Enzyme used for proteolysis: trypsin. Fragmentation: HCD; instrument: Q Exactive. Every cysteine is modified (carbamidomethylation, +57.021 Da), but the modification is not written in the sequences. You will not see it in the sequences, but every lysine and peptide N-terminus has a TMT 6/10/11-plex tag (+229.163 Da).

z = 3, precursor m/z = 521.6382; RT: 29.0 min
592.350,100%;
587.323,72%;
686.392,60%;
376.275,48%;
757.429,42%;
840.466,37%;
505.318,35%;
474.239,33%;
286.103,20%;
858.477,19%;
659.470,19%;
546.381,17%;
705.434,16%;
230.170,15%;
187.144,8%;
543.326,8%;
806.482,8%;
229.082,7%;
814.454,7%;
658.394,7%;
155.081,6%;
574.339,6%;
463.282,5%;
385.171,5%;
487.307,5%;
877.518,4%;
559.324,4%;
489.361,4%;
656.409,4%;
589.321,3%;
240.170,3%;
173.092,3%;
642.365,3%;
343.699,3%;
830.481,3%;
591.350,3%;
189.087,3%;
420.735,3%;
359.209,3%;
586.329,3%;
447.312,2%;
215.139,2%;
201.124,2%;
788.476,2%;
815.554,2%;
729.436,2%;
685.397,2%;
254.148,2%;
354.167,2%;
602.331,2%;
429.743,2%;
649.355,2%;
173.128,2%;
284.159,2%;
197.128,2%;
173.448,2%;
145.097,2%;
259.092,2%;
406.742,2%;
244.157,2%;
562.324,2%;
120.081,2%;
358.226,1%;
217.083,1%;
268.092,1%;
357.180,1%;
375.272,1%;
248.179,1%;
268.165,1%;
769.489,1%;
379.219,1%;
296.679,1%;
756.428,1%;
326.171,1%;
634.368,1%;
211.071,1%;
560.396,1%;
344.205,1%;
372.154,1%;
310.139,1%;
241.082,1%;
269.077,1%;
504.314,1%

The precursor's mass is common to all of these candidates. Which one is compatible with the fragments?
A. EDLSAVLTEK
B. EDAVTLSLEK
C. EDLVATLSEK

EDLVATLSEK, choice C. Looking at matched b and y ions, we get 5 for A, 6 for B and 13 for C.

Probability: 99%
Fragment assignments:
376.275: y(1)
505.318: y(2)
592.350: y(3)
296.679: y(3)++
705.434: y(4)
806.482: y(5)
877.518: y(6)
359.209: b(1)
474.239: b(2)
587.323: b(3)
686.392: b(4)
757.429: b(5)
858.477: b(6)
487.307: y(2)-H2O
244.157: y(2)-H2O++
574.339: y(3)-H2O
788.476: y(5)-H2O
840.466: b(6)-H2O
559.324: a(3)
658.394: a(4)
729.436: a(5)
830.481: a(6)
145.097: internal AT-CO
155.081: internal AT-H2O
173.092: internal AT
173.128: internal LS-CO
187.144: internal TL-CO
189.087: internal SE-CO
197.128: internal TL-H2O
201.124: internal LS
215.139: internal TL
217.083: internal SE
230.170: tag ion